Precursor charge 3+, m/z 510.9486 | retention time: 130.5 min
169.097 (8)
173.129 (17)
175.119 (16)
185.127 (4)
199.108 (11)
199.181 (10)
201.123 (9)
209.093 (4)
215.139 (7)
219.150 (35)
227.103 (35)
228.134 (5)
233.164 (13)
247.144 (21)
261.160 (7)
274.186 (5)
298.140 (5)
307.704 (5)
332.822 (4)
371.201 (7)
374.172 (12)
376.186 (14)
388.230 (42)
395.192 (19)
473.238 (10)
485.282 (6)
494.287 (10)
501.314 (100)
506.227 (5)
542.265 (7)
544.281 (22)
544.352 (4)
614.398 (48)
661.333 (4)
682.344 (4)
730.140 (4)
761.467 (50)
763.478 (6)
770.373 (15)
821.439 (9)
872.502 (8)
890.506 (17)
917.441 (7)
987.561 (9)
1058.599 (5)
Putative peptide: FVEPAPEFLINVR (confidence 0.99)
Calculated monoisotopic mass: 1529.8242 Da | Backbone bonds with an ion: 11 of 12 | Protein's organism: Aquifex aeolicus | Residues the ladder does not order: F1-V2
Matched peaks:
int(PA) 169.097
y(1) 175.119
int(EP-CO) 199.108
int(EP-H2O) 209.093
a(2) 219.150
int(EP) 227.103
int(IN) 228.134
int(FL-CO) 233.164
b(2) 247.144
int(FL) 261.160
y(2) 274.186
int(EPA) 298.140
y(5)^2 307.704
y(3)-NH3 371.201
int(PEF) 374.172
b(3) 376.186
y(3) 388.230
int(EPAP) 395.192
b(4) 473.238
y(8)-H2O^2 485.282
y(8)^2 494.287
y(4) 501.314
int(PAPEF) 542.265
b(5) 544.281
y(5) 614.398
y(6) 761.467
b(7) 770.373
y(7)-H2O 872.502
y(7) 890.506
b(8) 917.441
y(8) 987.561
y(9) 1058.599

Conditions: Taxon: Aquifex aeolicus. Cells lysed, total soluble and membrane proteins solubilised in 5% SDS, trypsin digested on S-Trap micro columns; nano-LC C18 (EASY-spray) on Q Exactive Plus, top-10 data-dependent acquisition, Proteome Discoverer/Sequest search. The digesting enzyme was trypsin. How were the ions fragmented? By HCD.